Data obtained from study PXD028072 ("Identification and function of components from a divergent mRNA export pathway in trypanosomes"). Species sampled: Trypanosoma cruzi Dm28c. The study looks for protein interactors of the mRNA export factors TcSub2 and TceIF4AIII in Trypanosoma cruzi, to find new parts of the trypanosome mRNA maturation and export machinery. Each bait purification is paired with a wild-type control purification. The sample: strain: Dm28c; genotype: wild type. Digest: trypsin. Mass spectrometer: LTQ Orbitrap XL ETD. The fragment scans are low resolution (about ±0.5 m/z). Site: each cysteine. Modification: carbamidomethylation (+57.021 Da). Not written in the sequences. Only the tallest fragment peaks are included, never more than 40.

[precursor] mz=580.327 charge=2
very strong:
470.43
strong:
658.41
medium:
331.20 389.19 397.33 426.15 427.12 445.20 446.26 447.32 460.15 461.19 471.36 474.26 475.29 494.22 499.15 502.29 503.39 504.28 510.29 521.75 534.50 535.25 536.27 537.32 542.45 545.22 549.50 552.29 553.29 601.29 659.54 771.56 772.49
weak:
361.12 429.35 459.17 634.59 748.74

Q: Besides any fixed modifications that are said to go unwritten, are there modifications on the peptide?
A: Nope.

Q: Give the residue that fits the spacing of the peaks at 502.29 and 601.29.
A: Observed difference: 99.00. Matching residue: valine (V). Residue mass: 99.07.

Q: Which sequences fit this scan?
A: YGPALVLDGVR
How sure: very strong, 99%
Other contenders: none close

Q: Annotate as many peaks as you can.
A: 331.20 y3+; 389.19 b4+; 446.26 y4+; 470.43 y9++; 502.29 b5+; 601.29 b6+; 658.41 y6+; 659.54 y6+ 13C; 771.56 y7+; 772.49 y7+ 13C

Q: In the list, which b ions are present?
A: b4, b5 and b6.

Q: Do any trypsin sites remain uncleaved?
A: No site was missed.

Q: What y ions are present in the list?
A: y3, y4, y6, y7 and y9.

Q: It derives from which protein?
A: Dispersed protein family protein 1 (DGF-1) (TCDM_14469, V5D6F2), residues 593 to 603; number of other genes with the same peptide: 45.